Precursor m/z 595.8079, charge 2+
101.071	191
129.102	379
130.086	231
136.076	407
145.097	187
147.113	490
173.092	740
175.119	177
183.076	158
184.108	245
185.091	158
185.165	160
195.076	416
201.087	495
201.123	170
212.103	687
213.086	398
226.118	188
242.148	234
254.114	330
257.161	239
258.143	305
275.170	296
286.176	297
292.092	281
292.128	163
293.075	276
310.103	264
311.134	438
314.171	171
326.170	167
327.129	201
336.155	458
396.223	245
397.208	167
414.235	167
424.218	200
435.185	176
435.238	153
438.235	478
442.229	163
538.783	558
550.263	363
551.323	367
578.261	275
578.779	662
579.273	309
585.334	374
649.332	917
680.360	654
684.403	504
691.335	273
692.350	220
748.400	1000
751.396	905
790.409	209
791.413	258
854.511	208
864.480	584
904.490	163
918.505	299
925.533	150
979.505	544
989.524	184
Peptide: NPDLAELYQK
Est. probability: 99%
Other candidates: nothing close
Chemical formula: C53H83N13O18; Precursor mass error: +2.8 ppm; Explained intensity: 41%
Assigned peaks:
imm(Q): 101.071
y1-H2O: 129.102
y1-NH3: 130.086
imm(Y): 136.076
y1: 147.113
a2: 184.108
b2-NH3: 195.076
b2: 212.103
y2-H2O: 257.161
y2-NH3: 258.143
y2: 275.170
b3-NH3: 310.103
internal LAE: 314.171
internal PDL: 326.170
b3: 327.129
internal PDLA: 397.208
y3: 438.235
y9²⁺: 538.783
y4: 551.323
y5: 680.360
y6: 751.396
y7: 864.480
y8: 979.505

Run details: Origin (species): Marchantia polymorpha. Digestion of the proteins employed trypsin. Note that the data were acquired on Q Exactive Plus with HCD fragmentation.